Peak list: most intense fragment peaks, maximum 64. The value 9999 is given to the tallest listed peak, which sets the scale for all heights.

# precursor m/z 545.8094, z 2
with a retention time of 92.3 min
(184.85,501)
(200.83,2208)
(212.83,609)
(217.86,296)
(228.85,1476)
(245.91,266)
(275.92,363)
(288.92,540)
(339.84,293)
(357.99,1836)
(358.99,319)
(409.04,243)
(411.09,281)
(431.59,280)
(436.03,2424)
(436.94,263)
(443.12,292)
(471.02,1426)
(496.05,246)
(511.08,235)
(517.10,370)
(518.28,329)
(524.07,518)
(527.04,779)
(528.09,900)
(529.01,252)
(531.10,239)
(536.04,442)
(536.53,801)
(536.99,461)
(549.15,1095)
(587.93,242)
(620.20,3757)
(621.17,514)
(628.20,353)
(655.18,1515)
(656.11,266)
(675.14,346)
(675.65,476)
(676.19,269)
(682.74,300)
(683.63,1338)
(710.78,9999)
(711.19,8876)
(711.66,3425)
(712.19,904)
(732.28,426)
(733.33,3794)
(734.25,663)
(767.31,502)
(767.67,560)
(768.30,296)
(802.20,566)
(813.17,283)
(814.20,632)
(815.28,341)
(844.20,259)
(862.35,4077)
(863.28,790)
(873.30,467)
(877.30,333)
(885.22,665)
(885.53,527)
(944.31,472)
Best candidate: DLELALFAAK
Conf.: confident, 99%
Monoisotopic mass: 1089.6070 Da
Precursor mass error: -2.5 ppm
Explained intensity: 44%
Backbone bonds with an ion: 8 of 9
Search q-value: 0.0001
Measured neutral mass: 1089.604 Da
Peak labels:
y3 288.92
y4 436.03
y5 549.15
y6 620.20
y7 733.33
y8 862.35
y8^2 431.59
b2 228.85
b3 357.99
b4 471.02
b6 655.18
b7 802.20
b8 873.30
b9 944.31
b5-H2O 524.07
a4 443.12
a2 or y2-NH3 200.83
p-H2O^2 536.53
b3+i 358.99
y4+i 436.94
y6+i 621.17
b6+i 656.11
y7+i 734.25
y8+i 863.28

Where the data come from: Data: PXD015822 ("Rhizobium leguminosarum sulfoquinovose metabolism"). In terms of species, the sample is from Rhizobium cf. leguminosarum. Experimental condition: material: whole cell lysate; treatment: sulfoquinovose. Digest: trypsin. The peptide ions were fragmented by CID; the mass spectrometer was LTQ Orbitrap Elite. Fragment masses are of low resolution, good to about 0.5 m/z.